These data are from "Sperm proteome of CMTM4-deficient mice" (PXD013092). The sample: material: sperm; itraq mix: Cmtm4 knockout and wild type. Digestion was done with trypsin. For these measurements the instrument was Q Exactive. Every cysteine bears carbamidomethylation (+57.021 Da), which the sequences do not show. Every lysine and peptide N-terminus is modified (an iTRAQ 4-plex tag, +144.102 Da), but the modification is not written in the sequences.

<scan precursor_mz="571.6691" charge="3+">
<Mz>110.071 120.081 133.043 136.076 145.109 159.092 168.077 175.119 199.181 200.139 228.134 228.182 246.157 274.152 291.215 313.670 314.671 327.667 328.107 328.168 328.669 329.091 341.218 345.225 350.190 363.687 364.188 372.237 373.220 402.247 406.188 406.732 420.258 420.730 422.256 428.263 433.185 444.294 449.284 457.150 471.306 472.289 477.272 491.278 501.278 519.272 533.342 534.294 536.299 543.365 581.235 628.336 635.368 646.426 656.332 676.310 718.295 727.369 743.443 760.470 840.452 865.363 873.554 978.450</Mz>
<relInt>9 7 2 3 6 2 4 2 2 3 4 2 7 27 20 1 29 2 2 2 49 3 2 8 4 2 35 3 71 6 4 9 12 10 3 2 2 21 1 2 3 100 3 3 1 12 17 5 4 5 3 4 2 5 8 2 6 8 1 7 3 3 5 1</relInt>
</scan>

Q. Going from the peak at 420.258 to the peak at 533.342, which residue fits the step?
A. Gap: 113.084 | Match: leucine or isoleucine (L/I) | Residue mass: 113.084

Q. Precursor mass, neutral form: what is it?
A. With 1.00728 as the proton mass, (m/z − 1.00728) × 3 = 1711.985 Da.

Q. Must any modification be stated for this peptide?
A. Modifications to report: none.

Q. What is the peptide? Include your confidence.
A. TCLHAILNILEK
Chance of being right: 99%
Also possible: none found

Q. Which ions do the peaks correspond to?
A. 291.215 = y1; 420.258 = y2; 533.342 = y3; 646.426 = y4; 760.470 = y5; 873.554 = y6; 246.157 = b1; 406.188 = b2; 519.272 = b3; 656.332 = b4; 328.669 = b4^2; 727.369 = b5; 364.188 = b5^2; 840.452 = b6; 420.730 = b6^2; 477.272 = b7^2; 534.294 = b8^2; 402.247 = y2-H2O; 743.443 = y5-NH3; 491.278 = a3; 628.336 = a4; 341.218 = ILN internal; 110.071 = imm H; 133.043 = imm C(cam); 145.109 = intact tag

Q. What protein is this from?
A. MKIAA0225 protein (Nup205, Q6ZQG1), residues 1090 to 1101.